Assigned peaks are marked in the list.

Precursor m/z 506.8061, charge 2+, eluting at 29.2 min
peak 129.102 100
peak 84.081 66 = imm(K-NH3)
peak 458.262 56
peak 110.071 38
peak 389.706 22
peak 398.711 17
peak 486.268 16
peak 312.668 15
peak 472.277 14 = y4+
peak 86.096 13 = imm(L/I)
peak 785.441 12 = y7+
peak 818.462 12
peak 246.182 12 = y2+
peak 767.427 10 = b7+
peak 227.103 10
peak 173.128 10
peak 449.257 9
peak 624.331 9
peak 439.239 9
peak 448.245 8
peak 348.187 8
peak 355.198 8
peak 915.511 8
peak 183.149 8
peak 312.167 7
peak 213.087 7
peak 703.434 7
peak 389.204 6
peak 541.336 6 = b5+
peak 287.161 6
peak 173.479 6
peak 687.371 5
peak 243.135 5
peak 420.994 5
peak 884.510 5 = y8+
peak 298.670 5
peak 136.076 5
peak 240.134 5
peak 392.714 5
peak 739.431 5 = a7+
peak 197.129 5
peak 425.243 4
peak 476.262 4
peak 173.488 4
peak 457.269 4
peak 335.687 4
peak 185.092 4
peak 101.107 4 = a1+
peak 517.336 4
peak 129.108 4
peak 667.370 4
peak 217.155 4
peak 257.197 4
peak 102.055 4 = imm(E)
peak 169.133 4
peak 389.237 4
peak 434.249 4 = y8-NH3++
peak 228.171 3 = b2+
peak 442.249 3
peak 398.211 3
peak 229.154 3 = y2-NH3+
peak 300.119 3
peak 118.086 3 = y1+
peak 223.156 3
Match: KVLAEPEKV, probability 0.90
Monoisotopic mass: 1011.5964 Da; Matched intensity: 24%; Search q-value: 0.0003; Species: Homo sapiens
Likely co-fragmented peptide: VPDSVKKEL, 2+, precursor 507.80. Ions: b2+ 197.13, y3+ 389.24, y4+ 517.34, y6+ 703.43, y7+ 818.46, y8+ 915.51

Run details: The sample under study is from Homo sapiens. The spectra come from peptides that were not subjected to protease digestion. Recorded with HCD fragmentation (instrument: Orbitrap Fusion).